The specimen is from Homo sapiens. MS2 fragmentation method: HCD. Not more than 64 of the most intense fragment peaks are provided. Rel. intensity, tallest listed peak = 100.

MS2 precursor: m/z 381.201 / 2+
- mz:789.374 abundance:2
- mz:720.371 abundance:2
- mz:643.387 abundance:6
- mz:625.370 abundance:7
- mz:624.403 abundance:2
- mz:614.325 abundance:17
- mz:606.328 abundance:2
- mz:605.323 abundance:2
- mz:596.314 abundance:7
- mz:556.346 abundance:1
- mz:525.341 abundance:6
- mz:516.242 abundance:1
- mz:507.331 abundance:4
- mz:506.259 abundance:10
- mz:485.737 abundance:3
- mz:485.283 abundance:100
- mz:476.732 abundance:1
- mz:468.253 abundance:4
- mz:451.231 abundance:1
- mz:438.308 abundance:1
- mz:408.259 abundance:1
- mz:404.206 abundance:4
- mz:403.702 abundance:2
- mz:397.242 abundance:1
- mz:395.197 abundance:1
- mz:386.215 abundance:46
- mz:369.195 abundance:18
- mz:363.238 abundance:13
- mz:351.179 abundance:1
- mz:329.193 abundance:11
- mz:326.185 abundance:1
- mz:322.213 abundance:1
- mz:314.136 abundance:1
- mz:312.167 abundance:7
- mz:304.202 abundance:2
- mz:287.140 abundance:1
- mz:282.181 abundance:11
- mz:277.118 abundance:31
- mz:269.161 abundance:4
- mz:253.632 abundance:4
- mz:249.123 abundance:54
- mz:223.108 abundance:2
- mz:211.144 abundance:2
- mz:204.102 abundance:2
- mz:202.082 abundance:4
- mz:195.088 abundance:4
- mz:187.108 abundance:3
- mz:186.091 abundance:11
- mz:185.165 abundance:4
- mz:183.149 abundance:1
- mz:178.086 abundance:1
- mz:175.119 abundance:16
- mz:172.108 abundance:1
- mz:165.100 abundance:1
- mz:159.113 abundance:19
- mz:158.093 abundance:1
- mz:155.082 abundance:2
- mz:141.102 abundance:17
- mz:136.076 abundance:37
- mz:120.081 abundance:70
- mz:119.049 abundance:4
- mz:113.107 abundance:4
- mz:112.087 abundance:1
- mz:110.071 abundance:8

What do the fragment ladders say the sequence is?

The uncharged mass of the precursor at m/z 381.201 (2+) is 760.387 Da.

y-ion ladder, read starting at the C-terminus, from H2O plus a proton (19.018):
y1 175.119: +156.101 = R
y3 329.193: +154.074 = a gap that may be G + P (this step gives no order)
y4 386.215: +57.022 = G
y5 485.283: +99.068 = V
y6 614.325: +129.042 = E
MH+ - last y ion: 147.07 = F

Sequence with mass gaps: FEVG[154.074]R.

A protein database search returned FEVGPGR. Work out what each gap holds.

154.074 = PG (calculated 154.074)
Calculated mass 760.387 Da; observed 760.387 Da.

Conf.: 0.99
Annotation: y1 175.119; y3 329.193; y4 386.215; y5 485.283; y6 614.325; b2 277.118; y1-NH3 158.093; y3-NH3 312.167; y5-NH3 468.253; y6-H2O 596.314; a2 249.123; int(GP) 155.082; R-NH3 immonium 112.087; F immonium 120.081